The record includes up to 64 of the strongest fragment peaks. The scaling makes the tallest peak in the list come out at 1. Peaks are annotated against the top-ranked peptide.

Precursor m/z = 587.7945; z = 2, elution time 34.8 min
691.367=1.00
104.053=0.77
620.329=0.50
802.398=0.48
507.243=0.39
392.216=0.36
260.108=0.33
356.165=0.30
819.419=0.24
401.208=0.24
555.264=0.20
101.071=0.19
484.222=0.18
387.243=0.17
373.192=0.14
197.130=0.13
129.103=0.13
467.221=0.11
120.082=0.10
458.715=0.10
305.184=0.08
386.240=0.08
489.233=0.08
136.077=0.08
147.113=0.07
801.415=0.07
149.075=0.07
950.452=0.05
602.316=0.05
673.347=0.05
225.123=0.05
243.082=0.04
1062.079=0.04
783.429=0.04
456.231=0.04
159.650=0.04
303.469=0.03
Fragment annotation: Q immonium at 101.07; M immonium at 104.05; y1-H2O at 129.10; y1 at 147.11; a2 at 197.13; b2 at 225.12; int(MQ) at 260.11; y3 at 305.18; b3 at 356.17; int(LMQ) at 373.19; y4 at 392.22; y8-H2O++ at 401.21; a4 at 456.23; y9-NH3++ at 467.22; b4 at 484.22; y5-H2O at 489.23; y5 at 507.24; b5 at 555.26; y6-H2O at 602.32; y6 at 620.33; y7-H2O at 673.35; y7 at 691.37; y8-H2O at 801.42; y8-NH3 at 802.40; y8 at 819.42; y9 at 950.45
Match: [Gln->pyro-Glu]-QLMQALDSGTK
P(correct): 0.99
Elemental formula: C49H83N13O18S
Monoisotopic mass: 1173.5700 Da
Share of listed intensity explained: 89%
Bonds covered: 8 of 10
Observed mass: 1173.574 Da

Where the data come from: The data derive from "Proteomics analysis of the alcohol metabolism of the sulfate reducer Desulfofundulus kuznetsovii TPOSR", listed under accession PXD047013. The sample was obtained from Desulfofundulus sp. TPOSR. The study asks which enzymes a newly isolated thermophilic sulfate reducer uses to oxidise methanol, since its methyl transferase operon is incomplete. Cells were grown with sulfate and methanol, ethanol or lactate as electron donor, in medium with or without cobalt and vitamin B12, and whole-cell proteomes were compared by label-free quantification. Experimental condition: strain: TPOSR (DSM 110707); genome: GCF_011393055.1; material: cells; treatment: lactate (20 mM) as electron donor; time: mid-exponential phase. Protein cleavage by trypsin. MS instrument: Orbitrap Exploris 480 | fragmentation: HCD.